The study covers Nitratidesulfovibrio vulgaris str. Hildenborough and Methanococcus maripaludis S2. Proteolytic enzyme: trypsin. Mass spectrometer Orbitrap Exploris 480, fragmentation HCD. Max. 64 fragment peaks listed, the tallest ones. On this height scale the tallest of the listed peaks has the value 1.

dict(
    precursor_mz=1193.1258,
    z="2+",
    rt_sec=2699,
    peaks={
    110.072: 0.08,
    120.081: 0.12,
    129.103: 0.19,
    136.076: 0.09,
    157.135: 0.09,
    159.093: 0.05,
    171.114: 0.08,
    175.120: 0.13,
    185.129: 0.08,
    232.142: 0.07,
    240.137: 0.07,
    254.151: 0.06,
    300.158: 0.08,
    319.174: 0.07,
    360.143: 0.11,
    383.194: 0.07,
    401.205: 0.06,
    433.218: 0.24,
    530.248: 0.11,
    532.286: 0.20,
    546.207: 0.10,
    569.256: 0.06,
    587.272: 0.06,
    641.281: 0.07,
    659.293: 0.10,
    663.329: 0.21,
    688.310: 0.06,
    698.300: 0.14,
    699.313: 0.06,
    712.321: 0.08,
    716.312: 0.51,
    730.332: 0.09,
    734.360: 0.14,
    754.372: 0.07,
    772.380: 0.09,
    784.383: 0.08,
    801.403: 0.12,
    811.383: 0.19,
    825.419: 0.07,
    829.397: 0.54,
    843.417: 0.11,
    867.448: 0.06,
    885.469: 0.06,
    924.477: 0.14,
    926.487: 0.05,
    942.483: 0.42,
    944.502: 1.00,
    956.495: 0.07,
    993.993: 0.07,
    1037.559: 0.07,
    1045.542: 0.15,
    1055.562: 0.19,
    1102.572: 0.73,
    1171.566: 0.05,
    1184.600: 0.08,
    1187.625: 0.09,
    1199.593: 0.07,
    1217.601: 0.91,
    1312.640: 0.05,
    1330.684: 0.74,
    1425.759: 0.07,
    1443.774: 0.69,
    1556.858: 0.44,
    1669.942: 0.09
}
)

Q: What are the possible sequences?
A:
- AVTEEGEIILLDGTPLAMVNSGR - very strong, 99%

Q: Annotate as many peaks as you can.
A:
- 157.135: int(LA-CO)
- 171.114: b2
- 175.120: y1
- 185.129: int(LA)
- 232.142: y2
- 254.151: b3-H2O
- 300.158: int(GEI)
- 319.174: y3
- 360.143: int(TEE)
- 383.194: b4-H2O
- 401.205: b4
- 433.218: y4
- 530.248: b5
- 532.286: y5
- 569.256: b6-H2O
- 587.272: b6
- 663.329: y6
- 698.300: b7-H2O
- 716.312: b7
- 734.360: y7
- 801.403: a8
- 811.383: b8-H2O
- 829.397: b8
- 924.477: b9-H2O
- 926.487: y9-H2O
- 942.483: b9
- 944.502: y9
- 1037.559: b10-H2O
- 1045.542: y10
- 1055.562: b10
- 1102.572: y11
- 1199.593: y12-H2O
- 1217.601: y12
- 1330.684: y13
- 1425.759: y14-H2O
- 1443.774: y14
- 1556.858: y15
- 1669.942: y16

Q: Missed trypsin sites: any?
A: No site was missed.